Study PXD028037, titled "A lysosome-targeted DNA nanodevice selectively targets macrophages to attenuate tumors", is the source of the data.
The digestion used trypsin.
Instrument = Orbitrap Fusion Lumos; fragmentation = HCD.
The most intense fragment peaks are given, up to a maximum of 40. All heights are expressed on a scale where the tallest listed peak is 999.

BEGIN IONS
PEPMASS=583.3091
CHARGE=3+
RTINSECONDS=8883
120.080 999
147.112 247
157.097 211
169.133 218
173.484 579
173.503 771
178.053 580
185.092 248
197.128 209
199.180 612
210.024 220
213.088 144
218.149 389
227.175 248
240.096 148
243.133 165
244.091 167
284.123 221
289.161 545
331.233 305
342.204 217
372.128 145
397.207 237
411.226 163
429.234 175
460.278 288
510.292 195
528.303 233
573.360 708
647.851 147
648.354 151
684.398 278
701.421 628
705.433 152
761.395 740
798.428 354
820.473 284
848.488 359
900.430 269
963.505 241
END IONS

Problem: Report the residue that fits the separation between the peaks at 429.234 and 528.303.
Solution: The interval measures 99.069 and matches valine (V), residue mass 99.068.

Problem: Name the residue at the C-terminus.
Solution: K, that is, lysine.

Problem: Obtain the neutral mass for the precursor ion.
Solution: 1746.905 Da, obtained as 3 × (m/z − 1.00728).

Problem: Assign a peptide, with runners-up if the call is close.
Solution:
#1 LLDSVEQDFQLEIAK [99%]

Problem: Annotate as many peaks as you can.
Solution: 120.080 imm(F), 147.112 y1, 199.180 a2, 218.149 y2, 227.175 b2, 243.133 int LE, 244.091 int QD, 331.233 y3, 342.204 b3, 411.226 b4-H2O, 429.234 b4, 460.278 y4, 510.292 b5-H2O, 528.303 b5, 573.360 y5, 684.398 y6-NH3, 701.421 y6, 848.488 y7, 900.430 b8, 963.505 y8

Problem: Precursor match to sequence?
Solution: Theory gives m/z 583.3086; the error is then +0.9 ppm.